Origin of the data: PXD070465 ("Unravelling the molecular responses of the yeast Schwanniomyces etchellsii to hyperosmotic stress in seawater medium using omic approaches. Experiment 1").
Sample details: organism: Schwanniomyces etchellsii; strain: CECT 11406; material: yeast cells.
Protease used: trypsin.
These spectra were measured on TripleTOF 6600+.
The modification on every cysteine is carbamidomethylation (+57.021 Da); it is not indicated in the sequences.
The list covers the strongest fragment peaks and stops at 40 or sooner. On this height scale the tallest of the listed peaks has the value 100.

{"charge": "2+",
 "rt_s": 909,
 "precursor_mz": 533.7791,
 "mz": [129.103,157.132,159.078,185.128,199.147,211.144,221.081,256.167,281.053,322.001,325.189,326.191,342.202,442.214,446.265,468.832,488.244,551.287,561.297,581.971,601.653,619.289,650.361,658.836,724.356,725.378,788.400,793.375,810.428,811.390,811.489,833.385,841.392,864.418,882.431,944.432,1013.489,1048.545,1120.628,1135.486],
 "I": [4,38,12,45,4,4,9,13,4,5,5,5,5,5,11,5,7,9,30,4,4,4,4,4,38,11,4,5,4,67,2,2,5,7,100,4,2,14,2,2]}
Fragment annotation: y8 at 882.431; y7 at 811.390; b2 at 185.128; a2 at 157.132; y6 at 724.356; y5 at 561.297; b3 at 256.167; y4 at 446.265; b5-H2O at 488.244; y8-H2O at 864.418; b4-H2O at 325.189; y7-H2O at 793.375
Rank 1: ALASYDSALR
P(correct): 99%
Theoretical neutral mass: 1065.5455 Da
Error: -1.7 ppm
Intensity explained: 73%
Bonds covered: 5 of 9
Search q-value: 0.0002